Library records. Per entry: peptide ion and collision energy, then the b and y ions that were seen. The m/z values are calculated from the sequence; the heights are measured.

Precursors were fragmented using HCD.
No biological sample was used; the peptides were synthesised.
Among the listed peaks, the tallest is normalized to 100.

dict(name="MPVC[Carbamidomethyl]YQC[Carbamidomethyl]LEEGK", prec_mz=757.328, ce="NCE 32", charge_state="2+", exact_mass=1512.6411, mass_to_charge=np.array([147.113, 204.134, 229.101, 328.169, 333.177, 462.219, 488.200, 513.732, 575.304, 593.747, 643.281, 651.263, 691.808, 735.334, 779.321, 863.393, 939.352, 1026.456, 1052.436, 1181.479, 1186.487, 1285.555, 1310.521, 1382.608]), rel_int=np.array([17, 76, 45, 100, 42, 38, 19, 1, 22, 10, 3, 7, 79, 46, 11, 31, 7, 54, 5, 5, 97, 38, 2, 14]), assignment=["y1", "y2", "b2", "b3", "y3", "y4", "b4", "y8++", "y5", "y9++", "y10++", "b5", "y11++", "y6", "b6", "y7", "b7", "y8", "b8", "b9", "y9", "y10", "b10", "y11"])

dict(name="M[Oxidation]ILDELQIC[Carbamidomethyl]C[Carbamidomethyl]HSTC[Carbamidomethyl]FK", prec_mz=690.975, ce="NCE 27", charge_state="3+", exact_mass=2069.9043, mass_to_charge=np.array([147.113, 261.127, 294.181, 454.212, 489.238, 550.210, 555.260, 606.752, 642.292, 670.781, 727.323, 779.350, 791.844, 849.358, 859.423, 905.900, 939.381, 962.442, 1099.412, 1212.496, 1340.554]), rel_int=np.array([11, 24, 3, 3, 3, 8, 5, 8, 4, 8, 21, 4, 16, 60, 7, 100, 7, 7, 16, 11, 5]), assignment=["y1", "b2", "y2", "y3", "b4", "y8++", "y4", "y9++", "y5", "y10++", "y11++", "y6", "y12++", "y13++", "b7", "y14++", "y7", "y15++", "y8", "y9", "y10"])

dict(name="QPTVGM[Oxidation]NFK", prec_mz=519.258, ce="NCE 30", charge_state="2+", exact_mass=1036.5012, mass_to_charge=np.array([147.113, 226.119, 294.181, 356.178, 406.702, 408.224, 455.229, 555.260, 612.281, 711.349, 812.397, 909.450]), rel_int=np.array([24, 4, 7, 5, 2, 9, 6, 4, 100, 16, 26, 3]), assignment=["y1", "b2", "y2", "y6++", "y7++", "y3", "y8++", "y4", "y5", "y6", "y7", "y8"])

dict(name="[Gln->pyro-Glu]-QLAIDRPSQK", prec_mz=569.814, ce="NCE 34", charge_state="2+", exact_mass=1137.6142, mass_to_charge=np.array([147.113, 225.123, 275.171, 296.160, 308.182, 340.690, 362.203, 365.696, 409.245, 422.238, 457.756, 459.256, 514.298, 524.271, 615.357, 680.373, 730.384, 777.425, 843.468, 864.457, 914.505, 992.516]), rel_int=np.array([39, 8, 6, 19, 26, 1, 7, 10, 11, 31, 44, 28, 3, 3, 44, 34, 100, 3, 34, 27, 18, 42]), assignment=["y1", "b2", "y2", "b3", "y5++", "b6++", "y3", "y6++", "b4", "y7++", "y8++", "y4", "y9++", "b5", "y5", "b6", "y6", "b7", "y7", "b8", "y8", "b9"])

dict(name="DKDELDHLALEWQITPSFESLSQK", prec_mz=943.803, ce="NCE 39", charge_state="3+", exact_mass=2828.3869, mass_to_charge=np.array([147.113, 244.129, 275.171, 359.156, 362.203, 427.188, 475.287, 483.730, 488.199, 511.761, 519.249, 562.320, 575.791, 601.283, 640.312, 691.362, 716.310, 733.352, 797.381, 838.430, 853.369, 925.463, 966.453, 1022.515, 1037.490, 1123.563, 1134.545, 1150.574, 1279.616, 1465.696]), rel_int=np.array([33, 28, 28, 28, 97, 33, 38, 23, 18, 13, 31, 69, 13, 28, 21, 28, 23, 10, 8, 31, 49, 33, 51, 100, 64, 46, 8, 41, 46, 13]), assignment=["y1", "b2", "y2", "b3", "y3", "b7++", "y4", "b8++", "b4", "y9++", "b9++", "y5", "b10++", "b5", "b11++", "y6", "b6", "b12++", "b13++", "y7", "b7", "y8", "b8", "y9", "b9", "y10", "b19++", "b10", "b11", "b12"])

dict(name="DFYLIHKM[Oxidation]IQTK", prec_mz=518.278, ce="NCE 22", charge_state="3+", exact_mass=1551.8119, mass_to_charge=np.array([263.103, 382.720, 426.166, 451.250, 507.792, 539.250, 564.334, 645.866, 719.400]), rel_int=np.array([15, 2, 4, 4, 11, 1, 19, 100, 1]), assignment=["b2", "y6++", "b3", "y7++", "y8++", "b4", "y9++", "y10++", "y11++"])

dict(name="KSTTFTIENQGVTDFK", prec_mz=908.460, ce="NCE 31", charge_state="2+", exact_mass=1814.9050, mass_to_charge=np.array([147.113, 216.134, 294.181, 317.182, 409.208, 418.230, 510.256, 565.298, 604.301, 609.324, 666.346, 779.430, 794.404, 908.447, 1022.515, 1037.490, 1150.574, 1207.595, 1251.622, 1306.664, 1398.690, 1499.738, 1522.738, 1600.785, 1687.817]), rel_int=np.array([6, 3, 26, 1, 6, 2, 15, 7, 3, 3, 14, 7, 3, 100, 3, 17, 14, 3, 17, 3, 6, 3, 4, 2, 1]), assignment=["y1", "b2", "y2", "b3", "y3", "b4", "y4", "b5", "b11++", "y5", "y6", "b7", "y7", "y8", "b9", "y9", "y10", "b11", "y11", "b12", "y12", "y13", "b14", "y14", "y15"])

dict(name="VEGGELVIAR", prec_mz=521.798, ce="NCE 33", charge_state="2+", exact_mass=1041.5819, mass_to_charge=np.array([175.119, 229.118, 246.156, 286.140, 343.161, 359.240, 458.309, 571.393, 585.288, 700.435, 757.457, 814.478, 943.521]), rel_int=np.array([8, 38, 8, 4, 2, 18, 20, 20, 1, 5, 8, 100, 21]), assignment=["y1", "b2", "y2", "b3", "b4", "y3", "y4", "y5", "b6", "y6", "y7", "y8", "y9"])

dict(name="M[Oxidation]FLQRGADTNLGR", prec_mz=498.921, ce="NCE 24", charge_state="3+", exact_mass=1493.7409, mass_to_charge=np.array([232.140, 280.661, 295.111, 345.224, 346.681, 375.192, 408.195, 410.710, 459.267, 468.224, 480.254, 518.748, 544.284, 560.315, 575.769, 600.826, 674.360, 675.342, 803.401]), rel_int=np.array([4, 2, 12, 6, 2, 2, 8, 3, 8, 4, 12, 1, 46, 10, 1, 100, 31, 11, 2]), assignment=["y2", "y5++", "b2", "y3", "b5++", "b6++", "b3", "b7++", "y4", "b8++", "y9++", "b9++", "y10++", "y5", "b10++", "y11++", "y12++", "y6", "y8"])

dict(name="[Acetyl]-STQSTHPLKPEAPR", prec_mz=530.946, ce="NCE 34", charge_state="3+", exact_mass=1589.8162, mass_to_charge=np.array([175.119, 285.156, 343.209, 349.203, 454.272, 472.251, 522.801, 569.304, 573.325, 616.841, 680.870, 697.399, 731.394, 810.483, 907.536]), rel_int=np.array([13, 38, 20, 19, 33, 14, 18, 100, 7, 49, 16, 16, 14, 6, 72]), assignment=["y1", "y5++", "y3", "y6++", "y8++", "y4", "y9++", "y5", "y10++", "y11++", "y12++", "y6", "y13++", "y7", "y8"])

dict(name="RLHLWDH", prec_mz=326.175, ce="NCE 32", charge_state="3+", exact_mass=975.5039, mass_to_charge=np.array([156.077, 204.129, 270.192, 271.104, 407.251, 457.183, 520.335, 570.267]), rel_int=np.array([100, 9, 43, 48, 46, 15, 7, 3]), assignment=["y1", "b3++", "b2", "y2", "b3", "y3", "b4", "y4"])

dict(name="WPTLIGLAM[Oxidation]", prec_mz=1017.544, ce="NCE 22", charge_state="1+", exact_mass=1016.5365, mass_to_charge=np.array([166.053, 237.090, 407.196, 498.271, 520.280, 611.355, 633.364, 668.377, 734.412, 781.461, 831.464, 852.498]), rel_int=np.array([2, 4, 12, 12, 26, 85, 18, 27, 11, 82, 11, 100]), assignment=["y1", "y2", "y4", "b4", "y5", "b5", "y6", "b6", "y7", "b7", "y8", "b8"])

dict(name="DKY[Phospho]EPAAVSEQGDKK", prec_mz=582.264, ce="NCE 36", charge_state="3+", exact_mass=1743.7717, mass_to_charge=np.array([147.113, 244.129, 275.208, 288.161, 308.604, 357.131, 390.235, 392.649, 396.198, 428.168, 445.733, 447.256, 477.702, 481.251, 487.159, 521.218, 565.296, 575.315, 616.201, 704.357, 713.254, 784.291, 791.389, 855.328, 890.458, 954.397, 961.495, 1032.532]), rel_int=np.array([8, 8, 39, 2, 2, 21, 4, 16, 13, 14, 7, 18, 4, 3, 9, 2, 6, 18, 36, 18, 4, 35, 100, 59, 27, 6, 17, 4]), assignment=["y1", "b2", "y2", "y5++", "b4++", "b5++", "y3", "b6++", "y7++", "b7++", "y8++", "y4", "b8++", "y9++", "b3", "b9++", "y11++", "y5", "b4", "y6", "b5", "b6", "y7", "b7", "y8", "b8", "y9", "y10"])